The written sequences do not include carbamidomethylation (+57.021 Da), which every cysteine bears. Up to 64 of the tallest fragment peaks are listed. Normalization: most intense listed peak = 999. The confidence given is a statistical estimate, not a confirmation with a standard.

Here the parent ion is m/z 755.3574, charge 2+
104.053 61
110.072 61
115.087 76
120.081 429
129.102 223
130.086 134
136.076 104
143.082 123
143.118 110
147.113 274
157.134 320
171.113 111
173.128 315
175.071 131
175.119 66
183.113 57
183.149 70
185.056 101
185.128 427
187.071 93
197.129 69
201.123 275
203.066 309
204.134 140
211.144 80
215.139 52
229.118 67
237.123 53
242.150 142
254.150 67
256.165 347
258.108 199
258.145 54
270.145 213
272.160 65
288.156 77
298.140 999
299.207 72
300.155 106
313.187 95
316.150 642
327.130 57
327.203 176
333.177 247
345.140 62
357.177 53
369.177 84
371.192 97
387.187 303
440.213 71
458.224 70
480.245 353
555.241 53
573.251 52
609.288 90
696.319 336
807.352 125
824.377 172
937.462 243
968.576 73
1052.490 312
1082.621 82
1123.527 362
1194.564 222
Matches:
  DSLAADLQSEFGEK (0.99)
Formula: C64H100N16O26
Cleavages seen: 11 of 13
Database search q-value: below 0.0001
Source protein: Lysine--tRNA ligase (lysS, B6EMX2)
Location: 39-52
Species: Aliivibrio salmonicida
Observed mass: 1508.700 Da
Residues whose order the peaks leave open: D1-S2, G12-E13
Annotated peaks: 115.087 AA-28 internal, 120.081 F immonium, 129.102 y1-18, 130.086 y1-17, 143.082 AA internal, 147.113 y1, 173.128 SL-28 internal, 175.071 a2, 183.113 SL-18 internal, 185.056 b2-18, 187.071 AD internal, 201.123 SL internal, 203.066 b2, 229.118 DL internal, 242.150 LQ internal, 254.150 SLA-18 internal, 258.108 AAD internal, 258.145 y2-18, 272.160 SLA internal, 288.156 a3, 298.140 b3-18, 300.155 ADL internal, 316.150 b3, 327.130 QSE-18 internal, 333.177 y3, 345.140 QSE internal, 357.177 DLQ internal, 369.177 b4-18, 371.192 LAAD internal, 387.187 b4, 440.213 b5-18, 458.224 b5, 480.245 y4, 555.241 b6-18, 573.251 b6, 609.288 y5, 696.319 y6, 807.352 y7-17, 824.377 y7, 937.462 y8, 1052.490 y9, 1123.527 y10, 1194.564 y11
Likely interfering peptide: AIAAVNGPIAEALIGK/2 at m/z 754.45, with 185.128 b2, 204.134 y2, 256.165 b3, 327.203 b4, 968.576 y10, 1082.621 y11

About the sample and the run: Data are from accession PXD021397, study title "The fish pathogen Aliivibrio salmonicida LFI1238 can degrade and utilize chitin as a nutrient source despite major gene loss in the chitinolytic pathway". The material is from Aliivibrio salmonicida LFI1238. The sample: strain: LFI1238; medium: minimal medium with 1% beta-chitin as sole carbon source; time: mid-exponential phase. Protein digestion was performed with trypsin. Spectra were recorded on Q Exactive using HCD fragmentation.